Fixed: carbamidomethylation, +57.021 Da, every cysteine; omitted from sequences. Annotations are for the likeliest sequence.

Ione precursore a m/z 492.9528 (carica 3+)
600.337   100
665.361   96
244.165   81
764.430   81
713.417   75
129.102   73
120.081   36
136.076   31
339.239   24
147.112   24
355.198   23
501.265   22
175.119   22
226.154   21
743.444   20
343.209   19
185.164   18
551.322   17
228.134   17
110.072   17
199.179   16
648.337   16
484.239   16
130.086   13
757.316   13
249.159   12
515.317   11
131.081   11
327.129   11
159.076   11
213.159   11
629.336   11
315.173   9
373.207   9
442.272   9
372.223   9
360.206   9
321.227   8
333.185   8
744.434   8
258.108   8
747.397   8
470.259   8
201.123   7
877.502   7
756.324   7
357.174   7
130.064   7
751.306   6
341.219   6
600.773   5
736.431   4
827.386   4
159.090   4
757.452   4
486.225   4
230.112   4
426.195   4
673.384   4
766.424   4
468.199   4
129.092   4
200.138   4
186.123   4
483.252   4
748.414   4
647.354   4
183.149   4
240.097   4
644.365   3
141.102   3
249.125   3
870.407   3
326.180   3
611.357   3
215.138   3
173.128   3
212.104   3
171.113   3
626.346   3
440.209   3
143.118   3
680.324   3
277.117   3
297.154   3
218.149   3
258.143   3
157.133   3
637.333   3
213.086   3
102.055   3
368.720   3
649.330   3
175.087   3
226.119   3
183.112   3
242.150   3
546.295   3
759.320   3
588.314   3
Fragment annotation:
m/z 102.06: E immonium
m/z 129.10: y(1)-H2O
m/z 130.09: y(1)-NH3
m/z 147.11: y(1)
m/z 185.16: int. VI-CO
m/z 213.09: int. PD
m/z 213.16: int. VI
m/z 226.15: b(2)
m/z 230.11: int. QE-CO
m/z 240.10: int. QE-H2O
m/z 244.17: y(2)
m/z 258.11: int. QE
m/z 321.23: b(3)-H2O
m/z 327.13: int. PDN
m/z 333.19: b(6)++
m/z 339.24: b(3)
m/z 355.20: y(3)-H2O
m/z 357.17: int. VQE
m/z 373.21: y(3)
m/z 426.20: int. PDNV
m/z 483.25: y(4)-H2O
m/z 484.24: y(4)-NH3
m/z 501.27: y(4)
m/z 551.32: b(5)
m/z 600.34: y(5)
m/z 626.35: y(11)++
m/z 647.35: b(6)-H2O
m/z 648.34: b(6)-NH3
m/z 665.36: b(6)
m/z 713.42: y(6)
m/z 736.43: a(7)
m/z 747.40: b(7)-NH3
m/z 764.43: b(7)
m/z 877.50: b(8)
Proposed peptide: KPLPDNVIVQEPK
Probability correct: 99%
Formula: C67H113N17O20; Calculated monoisotopic mass: 1475.8348 Da; Precursor mass error: +1.2 ppm; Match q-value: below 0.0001; Precursor neutral mass: 1475.837 Da
Probably co-isolated: AGVLEPAISK, 2+, precursor 492.79. Ions: b(3) 228.13, b(4) 341.22, b(5) 470.26, y(5) 515.32

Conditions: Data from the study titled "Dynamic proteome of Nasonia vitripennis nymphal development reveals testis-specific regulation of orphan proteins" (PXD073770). Organism of origin: Nasonia vitripennis. The proteins underwent trypsin digestion. The instrument used was Q Exactive HF.